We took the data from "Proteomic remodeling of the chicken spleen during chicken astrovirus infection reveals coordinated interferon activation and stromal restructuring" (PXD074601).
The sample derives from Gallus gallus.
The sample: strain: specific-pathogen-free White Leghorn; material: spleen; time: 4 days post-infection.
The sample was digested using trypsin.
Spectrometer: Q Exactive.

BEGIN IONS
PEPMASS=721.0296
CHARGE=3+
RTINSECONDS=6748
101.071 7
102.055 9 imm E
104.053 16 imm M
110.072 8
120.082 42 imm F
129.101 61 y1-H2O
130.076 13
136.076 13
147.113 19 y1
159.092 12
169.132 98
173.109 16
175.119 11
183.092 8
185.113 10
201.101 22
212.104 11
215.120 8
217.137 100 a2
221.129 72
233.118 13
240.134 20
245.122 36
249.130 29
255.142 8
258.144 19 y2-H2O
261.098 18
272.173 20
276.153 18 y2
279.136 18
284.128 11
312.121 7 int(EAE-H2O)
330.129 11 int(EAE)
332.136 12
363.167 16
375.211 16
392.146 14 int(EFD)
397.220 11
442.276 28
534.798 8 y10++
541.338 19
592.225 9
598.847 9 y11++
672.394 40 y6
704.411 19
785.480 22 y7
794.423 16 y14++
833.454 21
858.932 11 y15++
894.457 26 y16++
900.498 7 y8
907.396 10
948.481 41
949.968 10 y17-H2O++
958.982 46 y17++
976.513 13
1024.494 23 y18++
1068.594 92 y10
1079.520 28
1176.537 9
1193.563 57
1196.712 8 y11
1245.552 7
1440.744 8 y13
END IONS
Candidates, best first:
#1 IMEAEFDEKPADLPSLVEK	0.99
Modifications: none
Chemical formula: C96H153N21O33S
Monoisotopic mass: 2160.0660 Da
Mass error: +0.4 ppm
Share of listed intensity explained: 45%
Cleavages seen: 13 of 18
Protein: Albumin (ALB, P19121)
Species: Gallus gallus
Observed mass: 2160.067 Da
Termini: one end was not made by the enzyme
Residues the ladder does not order: D7-E8, P10-A11, P14-V17